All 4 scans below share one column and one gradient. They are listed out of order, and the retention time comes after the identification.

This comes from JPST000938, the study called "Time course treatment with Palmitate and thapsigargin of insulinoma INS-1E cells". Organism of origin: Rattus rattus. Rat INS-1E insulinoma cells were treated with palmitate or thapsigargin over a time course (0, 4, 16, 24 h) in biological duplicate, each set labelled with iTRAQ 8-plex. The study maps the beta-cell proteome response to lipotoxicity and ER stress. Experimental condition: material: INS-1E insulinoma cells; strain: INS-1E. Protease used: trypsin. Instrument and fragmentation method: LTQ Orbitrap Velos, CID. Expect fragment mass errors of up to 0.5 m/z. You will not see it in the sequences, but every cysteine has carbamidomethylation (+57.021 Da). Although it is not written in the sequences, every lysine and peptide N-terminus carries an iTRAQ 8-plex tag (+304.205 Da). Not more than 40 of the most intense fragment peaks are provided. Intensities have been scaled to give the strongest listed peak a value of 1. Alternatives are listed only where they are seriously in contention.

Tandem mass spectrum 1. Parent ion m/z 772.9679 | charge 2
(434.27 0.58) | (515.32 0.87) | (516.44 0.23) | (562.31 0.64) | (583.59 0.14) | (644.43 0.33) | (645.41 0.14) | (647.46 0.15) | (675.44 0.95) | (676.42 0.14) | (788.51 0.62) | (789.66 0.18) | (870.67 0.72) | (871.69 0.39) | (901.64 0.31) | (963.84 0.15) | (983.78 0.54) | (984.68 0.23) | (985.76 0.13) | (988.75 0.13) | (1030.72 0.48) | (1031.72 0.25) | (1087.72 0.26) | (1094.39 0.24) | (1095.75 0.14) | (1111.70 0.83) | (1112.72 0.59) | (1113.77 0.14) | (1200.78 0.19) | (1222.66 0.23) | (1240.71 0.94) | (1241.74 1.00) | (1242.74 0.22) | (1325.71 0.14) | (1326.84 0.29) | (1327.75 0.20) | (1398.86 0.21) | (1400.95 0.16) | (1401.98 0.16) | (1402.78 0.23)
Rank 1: EQLILEGLLGR (almost certain, 99%)
Ion assignments:
(434.27 0.58) = b1 | (515.32 0.87) = y5 | (516.44 0.23) = y5 M+1 | (562.31 0.64) = b2 | (583.59 0.14) = none | (644.43 0.33) = y6 | (645.41 0.14) = y6 M+1 | (647.46 0.15) = a3 | (675.44 0.95) = b3 | (676.42 0.14) = b3 M+1 | (788.51 0.62) = b4 | (789.66 0.18) = b4 M+1 | (870.67 0.72) = y8 | (871.69 0.39) = y8 M+1 | (901.64 0.31) = b5 | (963.84 0.15) = none | (983.78 0.54) = y9 | (984.68 0.23) = y9 M+1 | (985.76 0.13) = none | (988.75 0.13) = none | (1030.72 0.48) = b6 | (1031.72 0.25) = b6 M+1 | (1087.72 0.26) = b7 | (1094.39 0.24) = none | (1095.75 0.14) = none | (1111.70 0.83) = y10 | (1112.72 0.59) = y10 M+1 | (1113.77 0.14) = none | (1200.78 0.19) = b8 | (1222.66 0.23) = none | (1240.71 0.94) = none | (1241.74 1.00) = none | (1242.74 0.22) = none | (1325.71 0.14) = none | (1326.84 0.29) = none | (1327.75 0.20) = none | (1398.86 0.21) = none | (1400.95 0.16) = none | (1401.98 0.16) = none | (1402.78 0.23) = none
Retention time: 62.2 min

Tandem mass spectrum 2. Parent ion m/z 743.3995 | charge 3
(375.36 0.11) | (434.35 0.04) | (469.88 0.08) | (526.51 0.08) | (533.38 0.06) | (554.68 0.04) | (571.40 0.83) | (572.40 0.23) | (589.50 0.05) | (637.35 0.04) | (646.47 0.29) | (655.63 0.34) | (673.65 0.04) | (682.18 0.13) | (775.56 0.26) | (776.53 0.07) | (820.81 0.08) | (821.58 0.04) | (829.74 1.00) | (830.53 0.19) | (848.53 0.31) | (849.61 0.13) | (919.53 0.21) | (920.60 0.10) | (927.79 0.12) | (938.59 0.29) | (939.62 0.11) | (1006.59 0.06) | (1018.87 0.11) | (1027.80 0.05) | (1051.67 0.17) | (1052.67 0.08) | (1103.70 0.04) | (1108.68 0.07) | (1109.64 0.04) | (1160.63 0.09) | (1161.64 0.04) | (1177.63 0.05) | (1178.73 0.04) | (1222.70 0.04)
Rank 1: EVLEYLGNSANYPVSIR (almost certain, 99%)
Ion assignments:
(375.36 0.11) = y3 | (434.35 0.04) = b1 | (469.88 0.08) = none | (526.51 0.08) = b6²⁺ | (533.38 0.06) = b2 | (554.68 0.04) = none | (571.40 0.83) = y5 | (572.40 0.23) = y5 M+1 | (589.50 0.05) = y11²⁺ | (637.35 0.04) = none | (646.47 0.29) = b3 | (655.63 0.34) = b9²⁺ | (673.65 0.04) = none | (682.18 0.13) = b10-H2O²⁺ | (775.56 0.26) = b4 | (776.53 0.07) = b4 M+1 | (820.81 0.08) = none | (821.58 0.04) = none | (829.74 1.00) = b12²⁺ | (830.53 0.19) = none | (848.53 0.31) = y7 | (849.61 0.13) = y7 M+1 | (919.53 0.21) = y8 | (920.60 0.10) = none | (927.79 0.12) = b14²⁺ | (938.59 0.29) = b5 | (939.62 0.11) = b5 M+1 | (1006.59 0.06) = y9 | (1018.87 0.11) = b16-H2O²⁺ | (1027.80 0.05) = b16²⁺ | (1051.67 0.17) = b6 | (1052.67 0.08) = b6 M+1 | (1103.70 0.04) = y10-NH3 | (1108.68 0.07) = b7 | (1109.64 0.04) = b7 M+1 | (1160.63 0.09) = y11-NH3 | (1161.64 0.04) = y11-NH3 M+1 | (1177.63 0.05) = y11 | (1178.73 0.04) = y11 M+1 | (1222.70 0.04) = b8
Retention time: 58.7 min

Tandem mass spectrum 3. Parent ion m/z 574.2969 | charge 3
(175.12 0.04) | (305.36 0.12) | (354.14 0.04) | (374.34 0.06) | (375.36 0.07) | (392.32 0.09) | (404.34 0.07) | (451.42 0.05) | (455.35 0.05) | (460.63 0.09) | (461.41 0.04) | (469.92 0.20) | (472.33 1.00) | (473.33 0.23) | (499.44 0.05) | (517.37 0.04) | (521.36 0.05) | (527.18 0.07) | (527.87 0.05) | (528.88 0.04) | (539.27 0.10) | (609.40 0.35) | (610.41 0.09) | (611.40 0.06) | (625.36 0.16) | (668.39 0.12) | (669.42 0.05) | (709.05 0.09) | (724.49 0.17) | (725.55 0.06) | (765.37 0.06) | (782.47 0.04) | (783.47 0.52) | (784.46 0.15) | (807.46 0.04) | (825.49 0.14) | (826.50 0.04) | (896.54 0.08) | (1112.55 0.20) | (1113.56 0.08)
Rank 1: SFEDLTDHPVTR (almost certain, 99%)
Ion assignments:
(175.12 0.04) = y1 | (305.36 0.12) = y5²⁺ | (354.14 0.04) = none | (374.34 0.06) = none | (375.36 0.07) = y3 | (392.32 0.09) = b1 | (404.34 0.07) = y7-H2O²⁺ | (451.42 0.05) = none | (455.35 0.05) = y4-NH3 | (460.63 0.09) = none | (461.41 0.04) = none | (469.92 0.20) = y8²⁺ | (472.33 1.00) = y4 | (473.33 0.23) = y4 M+1 | (499.44 0.05) = b6²⁺ | (517.37 0.04) = none | (521.36 0.05) = b2-H2O | (527.18 0.07) = none | (527.87 0.05) = none | (528.88 0.04) = none | (539.27 0.10) = b2 | (609.40 0.35) = y5 | (610.41 0.09) = y5 M+1 | (611.40 0.06) = none | (625.36 0.16) = b8²⁺ | (668.39 0.12) = b3 | (669.42 0.05) = b3 M+1 | (709.05 0.09) = none | (724.49 0.17) = y6 | (725.55 0.06) = y6 M+1 | (765.37 0.06) = none | (782.47 0.04) = none | (783.47 0.52) = b4 | (784.46 0.15) = b4 M+1 | (807.46 0.04) = y7-H2O | (825.49 0.14) = y7 | (826.50 0.04) = y7 M+1 | (896.54 0.08) = b5 | (1112.55 0.20) = b7 | (1113.56 0.08) = b7 M+1
Retention time: 41.6 min

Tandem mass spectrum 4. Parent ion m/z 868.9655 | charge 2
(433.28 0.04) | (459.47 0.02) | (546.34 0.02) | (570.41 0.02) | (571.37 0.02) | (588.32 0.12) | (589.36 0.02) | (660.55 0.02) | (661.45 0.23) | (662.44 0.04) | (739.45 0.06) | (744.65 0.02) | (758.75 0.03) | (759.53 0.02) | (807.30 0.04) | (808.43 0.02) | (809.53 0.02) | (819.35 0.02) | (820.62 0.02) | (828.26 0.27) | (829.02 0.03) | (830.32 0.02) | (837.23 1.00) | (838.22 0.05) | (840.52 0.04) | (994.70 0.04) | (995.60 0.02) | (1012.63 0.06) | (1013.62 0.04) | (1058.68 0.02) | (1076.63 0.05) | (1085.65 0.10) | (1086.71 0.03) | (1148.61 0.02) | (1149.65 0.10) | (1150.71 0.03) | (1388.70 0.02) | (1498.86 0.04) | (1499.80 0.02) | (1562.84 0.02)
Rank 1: QLDM(ox)ILDEQRR (almost certain, 99%)
Ion assignments:
(433.28 0.04) = b1 | (459.47 0.02) = none | (546.34 0.02) = b2 | (570.41 0.02) = y4-H2O | (571.37 0.02) = none | (588.32 0.12) = y4 | (589.36 0.02) = y4 M+1 | (660.55 0.02) = none | (661.45 0.23) = b3 | (662.44 0.04) = b3 M+1 | (739.45 0.06) = none | (744.65 0.02) = none | (758.75 0.03) = none | (759.53 0.02) = none | (807.30 0.04) = none | (808.43 0.02) = b4 | (809.53 0.02) = none | (819.35 0.02) = none | (820.62 0.02) = none | (828.26 0.27) = none | (829.02 0.03) = none | (830.32 0.02) = none | (837.23 1.00) = none | (838.22 0.05) = none | (840.52 0.04) = none | (994.70 0.04) = none | (995.60 0.02) = none | (1012.63 0.06) = none | (1013.62 0.04) = none | (1058.68 0.02) = y8-H2O | (1076.63 0.05) = y8 | (1085.65 0.10) = none | (1086.71 0.03) = none | (1148.61 0.02) = none | (1149.65 0.10) = b7 | (1150.71 0.03) = b7 M+1 | (1388.70 0.02) = b9-H2O | (1498.86 0.04) = none | (1499.80 0.02) = none | (1562.84 0.02) = b10
Retention time: 45.3 min